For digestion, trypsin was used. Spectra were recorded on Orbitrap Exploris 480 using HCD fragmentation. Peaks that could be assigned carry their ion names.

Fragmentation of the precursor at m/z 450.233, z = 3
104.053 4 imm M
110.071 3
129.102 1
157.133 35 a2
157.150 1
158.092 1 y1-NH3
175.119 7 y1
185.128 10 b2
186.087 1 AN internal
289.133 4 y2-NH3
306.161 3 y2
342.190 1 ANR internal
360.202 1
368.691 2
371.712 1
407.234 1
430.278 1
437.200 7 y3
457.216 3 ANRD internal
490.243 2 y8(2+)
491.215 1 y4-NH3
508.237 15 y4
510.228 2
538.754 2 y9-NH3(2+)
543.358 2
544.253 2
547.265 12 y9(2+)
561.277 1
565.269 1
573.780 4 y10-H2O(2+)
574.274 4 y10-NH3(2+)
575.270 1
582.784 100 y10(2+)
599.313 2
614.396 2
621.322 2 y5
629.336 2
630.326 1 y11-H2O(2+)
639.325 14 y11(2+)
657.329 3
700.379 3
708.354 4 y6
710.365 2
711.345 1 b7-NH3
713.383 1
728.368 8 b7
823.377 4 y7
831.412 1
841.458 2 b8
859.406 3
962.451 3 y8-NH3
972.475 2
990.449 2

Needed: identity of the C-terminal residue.
It is arginine (R).

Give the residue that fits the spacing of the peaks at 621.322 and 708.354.
Measured gap 87.032 versus residue mass 87.032: a match to serine (S).

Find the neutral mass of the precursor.
The neutral mass is 1347.677 Da, from (m/z − 1.00728) × 3.

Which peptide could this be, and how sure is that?
1. ALANRDSLAMMR [0.99]
Probably co-isolated: RAELEHALALAR, 3+, precursor 450.59. Ions: y4 430.278, y5 543.358, b5 599.313, y6 614.396